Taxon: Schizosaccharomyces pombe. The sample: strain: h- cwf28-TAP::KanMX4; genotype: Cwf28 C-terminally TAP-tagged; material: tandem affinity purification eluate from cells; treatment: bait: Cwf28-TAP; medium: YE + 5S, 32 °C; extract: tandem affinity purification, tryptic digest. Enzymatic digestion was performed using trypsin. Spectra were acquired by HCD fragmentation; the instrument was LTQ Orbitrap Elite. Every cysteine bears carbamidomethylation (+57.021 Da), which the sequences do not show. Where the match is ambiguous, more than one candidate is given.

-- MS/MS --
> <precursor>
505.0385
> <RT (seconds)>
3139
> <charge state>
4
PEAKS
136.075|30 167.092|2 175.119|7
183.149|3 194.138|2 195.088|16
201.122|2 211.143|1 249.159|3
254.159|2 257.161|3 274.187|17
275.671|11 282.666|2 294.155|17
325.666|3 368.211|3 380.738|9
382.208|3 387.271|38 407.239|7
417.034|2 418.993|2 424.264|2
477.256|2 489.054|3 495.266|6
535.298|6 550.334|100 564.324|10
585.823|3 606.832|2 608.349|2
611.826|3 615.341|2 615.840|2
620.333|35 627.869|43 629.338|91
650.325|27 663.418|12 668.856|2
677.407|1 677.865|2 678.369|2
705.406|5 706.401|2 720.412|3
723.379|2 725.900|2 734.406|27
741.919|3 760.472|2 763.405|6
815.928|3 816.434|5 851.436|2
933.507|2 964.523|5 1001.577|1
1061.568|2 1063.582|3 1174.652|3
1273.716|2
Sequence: GHVLQDIPRPGSPLYLVR
Confidence: high, 99%
PTMs: none
Elemental formula: C92H149N27O24
Matched intensity: 87%
Bonds covered: 14 of 17
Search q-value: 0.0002
Neutral mass: 2016.125 Da
Order taken from the database: G1-H2, P8-R9, P10-G11
Ions assigned: 136.075 immonium Y, 167.092 a2, 175.119 y1, 183.149 int(IP-CO), 194.138 y3(2+), 195.088 b2, 211.143 int(IP), 254.159 int(PR), 257.161 y2-NH3, 274.187 y2, 275.671 y4(2+), 294.155 b3, 325.666 b6(2+), 380.738 y6(2+), 382.208 b7(2+), 387.271 y3, 407.239 b4, 495.266 int(PRPGS), 535.298 b5, 550.334 y4, 585.823 b11(2+), 608.349 y16(3+), 620.333 b12-H2O(2+), 627.869 y11(2+), 629.338 b12(2+), 650.325 b6, 663.418 y5, 668.856 b13-H2O(2+), 677.865 b13(2+), 678.369 b13(2+) M+1, 734.406 b14(2+), 741.919 y13(2+), 760.472 y6, 763.405 b7, 1001.577 y9